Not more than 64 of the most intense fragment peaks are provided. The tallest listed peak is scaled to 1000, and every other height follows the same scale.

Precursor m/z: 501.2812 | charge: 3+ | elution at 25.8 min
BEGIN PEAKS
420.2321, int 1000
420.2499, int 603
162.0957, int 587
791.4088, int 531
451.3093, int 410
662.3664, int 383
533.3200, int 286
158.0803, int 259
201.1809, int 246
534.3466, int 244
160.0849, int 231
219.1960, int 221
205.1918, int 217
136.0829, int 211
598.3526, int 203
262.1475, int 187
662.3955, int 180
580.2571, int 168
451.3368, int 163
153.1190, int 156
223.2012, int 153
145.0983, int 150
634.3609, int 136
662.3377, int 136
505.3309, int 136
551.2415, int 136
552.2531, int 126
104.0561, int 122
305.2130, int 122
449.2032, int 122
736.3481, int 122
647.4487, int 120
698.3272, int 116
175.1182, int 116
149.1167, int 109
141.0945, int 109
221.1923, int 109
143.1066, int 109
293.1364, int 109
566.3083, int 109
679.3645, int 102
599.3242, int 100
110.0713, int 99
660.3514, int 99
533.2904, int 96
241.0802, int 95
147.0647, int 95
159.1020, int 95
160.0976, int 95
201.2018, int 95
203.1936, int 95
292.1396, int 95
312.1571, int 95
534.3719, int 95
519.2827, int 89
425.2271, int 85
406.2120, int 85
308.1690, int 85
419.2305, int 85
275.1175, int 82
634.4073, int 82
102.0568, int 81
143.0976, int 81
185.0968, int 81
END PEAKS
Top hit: [iTRAQ8plex]-DIEEIM[Oxidation]K[iTRAQ8plex] (60%) / [iTRAQ8plex]-DIEELM[Oxidation]K[iTRAQ8plex] (35%)
Mass alone cannot separate the I and L versions.
Measured neutral mass: 1500.822 Da
Ions assigned, assuming the first: 420.2321 b1, 791.4088 b4, 451.3093 y1, 662.3664 b3, 533.3200 b2, 598.3526 y2, 634.3609 a3, 505.3309 a2, 305.2130 intact tag, 533.2904 y6-17^2

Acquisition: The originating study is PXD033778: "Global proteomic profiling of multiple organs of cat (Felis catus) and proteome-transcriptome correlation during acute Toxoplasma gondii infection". Species of origin: Felis catus. The sample: time: 7 days post-infection. The digesting enzyme was trypsin. Measured on TripleTOF 5600.